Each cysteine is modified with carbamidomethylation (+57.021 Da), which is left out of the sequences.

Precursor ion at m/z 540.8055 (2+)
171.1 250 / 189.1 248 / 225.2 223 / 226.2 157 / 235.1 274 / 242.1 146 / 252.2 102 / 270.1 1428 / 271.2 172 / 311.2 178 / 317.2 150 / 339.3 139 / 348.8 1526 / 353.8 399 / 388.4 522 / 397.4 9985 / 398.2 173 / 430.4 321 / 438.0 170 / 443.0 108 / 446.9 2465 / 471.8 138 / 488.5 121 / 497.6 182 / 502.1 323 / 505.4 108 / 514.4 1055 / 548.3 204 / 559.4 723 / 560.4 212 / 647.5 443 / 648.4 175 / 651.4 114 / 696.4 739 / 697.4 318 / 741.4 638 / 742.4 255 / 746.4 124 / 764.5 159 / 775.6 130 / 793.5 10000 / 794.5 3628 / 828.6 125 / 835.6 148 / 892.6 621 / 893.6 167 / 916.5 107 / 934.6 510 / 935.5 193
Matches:
1) STVPHEIAVK (high)
PTMs: none
Molecular formula: C48H81N13O15
Calculated mass: 1079.5975 Da
Error: -1.0 ppm
Bonds covered: 6 of 9
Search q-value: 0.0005
Precursor neutral mass: 1079.596 Da
Assignments: 793.5 y7, 397.4 y7++, 794.5 y7 13C, 446.9 y8++, 348.8 y6++, 270.1 b3-H2O, 696.4 y6, 559.4 y5, 892.6 y8, 388.4 y7-H2O++, 934.6 b9, 430.4 y4, 697.4 y6 13C, 171.1 b2-H2O, 189.1 b2, 560.4 y5 13C, 935.5 b9 13C, 893.6 y8 13C, 651.4 b6

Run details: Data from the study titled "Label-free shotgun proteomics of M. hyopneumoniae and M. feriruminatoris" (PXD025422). Species listed for the study: Mesomycoplasma hyopneumoniae 232 and Mycoplasma feriruminatoris. Whole-proteome label-free shotgun comparison of a slow-growing mycoplasma (M. hyopneumoniae) and a fast-growing one (M. feriruminatoris) to study proteome features linked to growth rate. Cells of each species were grown in their own medium, lysed with urea or SDS buffer, with two biological replicates per condition and species. Sample conditions: strain: 232; material: cells; medium: Hayflick medium without glucose with 0.5% sodium pyruvate; time: 48 h growth. Proteins were cut into peptides with trypsin. The spectra come from LTQ Orbitrap Velos, and fragmentation was by CID. Expect fragment mass errors of up to 0.5 m/z.